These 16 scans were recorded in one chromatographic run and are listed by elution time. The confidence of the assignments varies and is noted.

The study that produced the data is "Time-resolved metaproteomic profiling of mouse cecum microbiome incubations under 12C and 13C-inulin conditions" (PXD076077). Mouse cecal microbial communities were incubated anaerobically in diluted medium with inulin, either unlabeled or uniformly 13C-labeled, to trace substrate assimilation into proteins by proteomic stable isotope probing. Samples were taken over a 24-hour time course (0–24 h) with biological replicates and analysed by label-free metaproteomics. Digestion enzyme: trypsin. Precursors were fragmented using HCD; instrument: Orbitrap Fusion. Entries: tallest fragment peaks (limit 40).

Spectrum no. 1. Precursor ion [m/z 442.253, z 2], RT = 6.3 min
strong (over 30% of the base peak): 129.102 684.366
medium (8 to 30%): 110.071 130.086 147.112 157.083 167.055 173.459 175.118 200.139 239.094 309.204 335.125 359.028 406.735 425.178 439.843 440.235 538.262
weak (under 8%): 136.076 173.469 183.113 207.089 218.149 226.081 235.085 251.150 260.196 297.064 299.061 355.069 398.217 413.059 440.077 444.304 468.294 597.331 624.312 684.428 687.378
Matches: unassigned

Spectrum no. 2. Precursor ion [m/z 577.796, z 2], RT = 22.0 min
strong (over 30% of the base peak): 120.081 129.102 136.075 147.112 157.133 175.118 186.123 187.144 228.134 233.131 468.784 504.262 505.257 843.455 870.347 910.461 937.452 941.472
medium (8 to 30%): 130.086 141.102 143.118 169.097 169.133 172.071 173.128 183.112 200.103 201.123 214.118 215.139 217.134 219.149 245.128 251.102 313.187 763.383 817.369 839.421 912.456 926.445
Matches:
* INYSTADEIK via the M+1 peak 60%
* another sequence or form 40%
Peak assignments:
129.10	y1-H2O
130.09	y1-NH3
136.08	imm(Y)
147.11	y1
228.13	b2
504.26	y4
763.38	y7
926.45	y8

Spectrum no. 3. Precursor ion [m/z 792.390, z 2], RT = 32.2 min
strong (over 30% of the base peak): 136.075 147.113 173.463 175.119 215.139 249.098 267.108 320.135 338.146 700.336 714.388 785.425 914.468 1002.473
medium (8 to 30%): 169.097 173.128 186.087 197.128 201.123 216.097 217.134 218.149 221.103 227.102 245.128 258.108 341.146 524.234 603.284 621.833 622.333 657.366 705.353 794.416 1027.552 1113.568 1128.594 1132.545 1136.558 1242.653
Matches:
* EHAITDLNAAVDDAK via the M+1 peak 80%
* another sequence or form 20%
Peak assignments:
147.11	y1
201.12	y2-NH3
218.15	y2
249.10	b2-H2O
267.11	b2
320.14	b3-H2O
338.15	b3
1132.55	y11

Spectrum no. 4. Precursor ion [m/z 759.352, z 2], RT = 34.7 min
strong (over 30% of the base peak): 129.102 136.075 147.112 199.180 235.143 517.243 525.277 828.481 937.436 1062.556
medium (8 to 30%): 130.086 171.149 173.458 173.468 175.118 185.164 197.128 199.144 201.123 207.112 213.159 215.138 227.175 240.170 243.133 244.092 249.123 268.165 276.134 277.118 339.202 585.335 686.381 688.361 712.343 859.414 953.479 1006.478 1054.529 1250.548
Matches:
* FEGETGPYVQYAR via the M+1 peak 55%
* another sequence or form 45%
Peak assignments:
136.08	imm(Y)
175.12	y1
249.12	a2
277.12	b2
953.48	y8
1054.53	y9

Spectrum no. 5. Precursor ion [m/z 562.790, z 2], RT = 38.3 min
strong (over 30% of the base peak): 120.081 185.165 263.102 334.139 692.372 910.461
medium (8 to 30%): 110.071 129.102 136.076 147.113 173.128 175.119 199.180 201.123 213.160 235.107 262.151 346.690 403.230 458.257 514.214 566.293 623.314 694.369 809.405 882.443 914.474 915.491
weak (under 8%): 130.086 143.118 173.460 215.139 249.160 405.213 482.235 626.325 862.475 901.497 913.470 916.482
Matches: not identified

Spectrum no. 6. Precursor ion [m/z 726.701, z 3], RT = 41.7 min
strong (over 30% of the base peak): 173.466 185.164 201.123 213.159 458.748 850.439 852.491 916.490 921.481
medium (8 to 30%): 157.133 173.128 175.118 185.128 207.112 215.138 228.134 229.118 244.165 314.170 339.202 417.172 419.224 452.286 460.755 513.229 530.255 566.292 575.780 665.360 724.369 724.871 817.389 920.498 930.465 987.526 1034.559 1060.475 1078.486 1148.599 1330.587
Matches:
* IVSAGSC(cam)TTNSLAPM(ox)VNALQK 60%
* another sequence or form 40%
Peak assignments:
185.16	a2
213.16	b2
458.75	y8²⁺
852.49	y8-CH4SO
916.49	y8
987.53	y9
1060.48	b11-H2O
1078.49	b11

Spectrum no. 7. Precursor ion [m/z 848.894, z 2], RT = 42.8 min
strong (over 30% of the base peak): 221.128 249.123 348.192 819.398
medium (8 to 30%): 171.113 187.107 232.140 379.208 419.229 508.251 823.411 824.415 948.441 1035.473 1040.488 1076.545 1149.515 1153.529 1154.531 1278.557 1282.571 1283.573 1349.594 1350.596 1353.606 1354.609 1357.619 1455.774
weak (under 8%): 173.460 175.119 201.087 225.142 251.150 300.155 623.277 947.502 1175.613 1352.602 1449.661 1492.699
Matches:
* TFVAENSEPVDEFGR 99%
Cleavages seen: 12 of 14
Peak assignments:
171.11	internal-VA
175.12	y1
201.09	internal-AE
221.13	a2
232.14	y2
249.12	b2
300.16	internal-VAE
348.19	b3
379.21	y3
419.23	b4
508.25	y4
623.28	y5
819.40	y7
948.44	y8
1035.47	y9
1149.52	y10
1278.56	y11
1349.59	y12
1350.60	y12+i

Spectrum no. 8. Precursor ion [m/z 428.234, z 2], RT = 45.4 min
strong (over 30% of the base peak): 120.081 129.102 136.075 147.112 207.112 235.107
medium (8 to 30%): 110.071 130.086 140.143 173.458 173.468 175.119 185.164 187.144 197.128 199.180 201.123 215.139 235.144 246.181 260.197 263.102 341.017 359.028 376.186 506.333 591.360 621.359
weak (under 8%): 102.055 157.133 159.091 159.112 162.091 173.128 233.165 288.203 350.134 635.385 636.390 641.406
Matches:
* SFDFVIK 35%
* YADFVIK 25%
* another sequence or form 40%
The fragments do not clearly separate these candidates.
Peak assignments, assuming the first:
120.08	imm(F)
129.10	y1-H2O
130.09	y1-NH3
147.11	y1
207.11	a2
235.11	b2
260.20	y2
263.10	internal-FD
350.13	b3
506.33	y4
621.36	y5

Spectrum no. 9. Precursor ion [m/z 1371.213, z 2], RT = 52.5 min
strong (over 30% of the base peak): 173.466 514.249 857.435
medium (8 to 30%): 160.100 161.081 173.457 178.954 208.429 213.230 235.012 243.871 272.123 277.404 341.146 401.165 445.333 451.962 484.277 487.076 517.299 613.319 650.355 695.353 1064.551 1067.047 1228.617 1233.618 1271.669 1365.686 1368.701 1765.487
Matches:
* EIAEAVPNEPLVLHGGSGIPQDQIEK via the M+1 peak 60%
* another sequence or form 40%
Peak assignments:
272.12	internal-AEA
341.15	internal-PNE
514.25	b5
517.30	y4
613.32	b6
650.36	internal-PNEPLV
857.44	y7
1064.55	y20²⁺
1228.62	y12
1365.69	y13

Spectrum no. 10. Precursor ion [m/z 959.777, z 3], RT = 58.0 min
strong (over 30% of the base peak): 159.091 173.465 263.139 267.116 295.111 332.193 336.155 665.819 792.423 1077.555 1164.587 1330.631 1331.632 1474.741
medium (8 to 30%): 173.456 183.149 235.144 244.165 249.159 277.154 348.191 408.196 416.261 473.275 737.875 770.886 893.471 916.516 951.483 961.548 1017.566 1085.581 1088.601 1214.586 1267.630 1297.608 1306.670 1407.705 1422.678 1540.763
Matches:
* MYIANATGC(cam)SSIWGNSSPSTPYTVNKA 90%
Cleavages seen: 9 of 26
Peak assignments:
159.09	imm(W)
267.12	a2
295.11	b2
332.19	y3
348.19	y6²⁺
408.20	b3
792.42	y7
893.47	y8
1077.56	y10
1164.59	y11
1422.68	y14

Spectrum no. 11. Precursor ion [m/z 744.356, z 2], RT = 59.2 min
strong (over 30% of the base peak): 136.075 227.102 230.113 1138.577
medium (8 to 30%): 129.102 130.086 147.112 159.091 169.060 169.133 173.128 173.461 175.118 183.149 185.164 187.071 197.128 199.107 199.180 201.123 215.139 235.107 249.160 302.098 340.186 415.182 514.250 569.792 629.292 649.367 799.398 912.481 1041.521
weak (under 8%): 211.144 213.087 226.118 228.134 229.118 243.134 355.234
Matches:
* EGYPEIGLYW(kyn)EK 85%
* another sequence or form 15%
Cleavages seen: 7 of 11
Peak assignments:
129.10	y1-H2O
130.09	y1-NH3
136.08	imm(Y)
147.11	y1
159.09	imm(W)
169.06	b2-H2O
187.07	b2
199.11	internal-PE-CO
215.14	internal-EI-CO
227.10	internal-PE
243.13	internal-EI
340.19	internal-PEI
569.79	y9²⁺
629.29	y4
799.40	y6
912.48	y7
1041.52	y8
1138.58	y9

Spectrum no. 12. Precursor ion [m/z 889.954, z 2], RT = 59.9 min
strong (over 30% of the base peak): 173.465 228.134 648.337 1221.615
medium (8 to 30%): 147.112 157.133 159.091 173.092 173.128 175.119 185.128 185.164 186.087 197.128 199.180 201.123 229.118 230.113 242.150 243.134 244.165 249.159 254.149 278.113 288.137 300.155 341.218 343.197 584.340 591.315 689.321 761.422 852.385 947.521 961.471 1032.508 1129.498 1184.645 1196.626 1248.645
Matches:
* ALGTSQPATEVMVEAFK 60%
* another sequence or form 40%
Peak assignments:
147.11	y1
157.13	a2
185.13	b2
242.15	b3
300.16	internal-VEA
343.20	b4
1221.62	y11

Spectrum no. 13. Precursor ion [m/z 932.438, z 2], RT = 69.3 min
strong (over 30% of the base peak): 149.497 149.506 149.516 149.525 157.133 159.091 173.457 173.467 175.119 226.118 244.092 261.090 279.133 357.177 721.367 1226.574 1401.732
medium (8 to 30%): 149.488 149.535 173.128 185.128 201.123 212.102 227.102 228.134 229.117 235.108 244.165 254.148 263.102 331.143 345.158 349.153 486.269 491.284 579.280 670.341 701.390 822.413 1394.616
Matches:
* NELIEAVADVDDGIM(ox)DK via the M+1 peak 40%
* another sequence or form 60%
Peak assignments:
244.09	b2
357.18	b3
579.28	y5
670.34	b6

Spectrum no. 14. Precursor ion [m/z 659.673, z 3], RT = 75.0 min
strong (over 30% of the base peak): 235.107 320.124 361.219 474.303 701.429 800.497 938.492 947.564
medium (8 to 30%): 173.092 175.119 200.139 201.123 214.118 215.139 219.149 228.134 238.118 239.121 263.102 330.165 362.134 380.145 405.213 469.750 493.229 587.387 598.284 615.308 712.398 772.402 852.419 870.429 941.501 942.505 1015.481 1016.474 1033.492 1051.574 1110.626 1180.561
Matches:
* DFGIYSELLPHDLSIEK via the M+1 peak 90%
Cleavages seen: 5 of 16
Peak assignments:
235.11	a2
263.10	b2
320.12	b3
330.17	internal-SEL
362.13	internal-YSE-H2O
380.15	internal-YSE
469.75	y8²⁺
493.23	internal-IYSE
772.40	y13²⁺
938.49	y8
1051.57	y9

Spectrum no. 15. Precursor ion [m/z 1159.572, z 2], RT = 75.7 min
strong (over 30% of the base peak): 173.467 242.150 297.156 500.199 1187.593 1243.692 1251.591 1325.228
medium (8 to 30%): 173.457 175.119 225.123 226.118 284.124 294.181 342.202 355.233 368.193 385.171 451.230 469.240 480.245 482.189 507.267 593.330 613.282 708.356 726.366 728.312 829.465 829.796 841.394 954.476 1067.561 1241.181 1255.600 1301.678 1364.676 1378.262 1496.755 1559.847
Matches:
* ILDPGETDILPGELM(ox)DIGEFK 60%
* ILDPGETDILP(ox)GELMDIGEFK 30%
Too few site-determining ions to place the modification firmly.
Peak assignments, assuming the first:
284.12	internal-PGE
294.18	y2
342.20	b3
385.17	internal-PGET
480.25	y4
500.20	internal-PGETD
593.33	y5
613.28	internal-PGETDI
708.36	y6
726.37	b7
841.39	b8
954.48	b9
1067.56	b10
1187.59	y11-CH4SO
1251.59	y11
1364.68	y12

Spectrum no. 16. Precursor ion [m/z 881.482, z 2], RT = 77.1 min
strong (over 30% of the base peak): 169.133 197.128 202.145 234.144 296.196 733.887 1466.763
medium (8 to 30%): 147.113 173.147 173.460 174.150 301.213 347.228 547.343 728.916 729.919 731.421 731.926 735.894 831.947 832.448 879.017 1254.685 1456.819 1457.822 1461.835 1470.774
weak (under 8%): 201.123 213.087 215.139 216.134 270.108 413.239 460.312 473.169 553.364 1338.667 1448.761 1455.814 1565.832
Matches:
* VPVPDGSVTELVSILSK with a sodium ion in place of a proton (+21.982 Da) (unlocalised) 90%
Peak assignments:
147.11	y1
169.13	a2
197.13	b2
201.12	internal-VT
213.09	internal-PD
216.13	y2-H2O
234.14	y2
270.11	internal-PDG
296.20	b3
347.23	y3
460.31	y4
547.34	y5
733.89	y14²⁺
831.95	y16²⁺
832.45	y16²⁺+i
1254.69	y12
1448.76	y14-H2O
1466.76	y14
1565.83	y15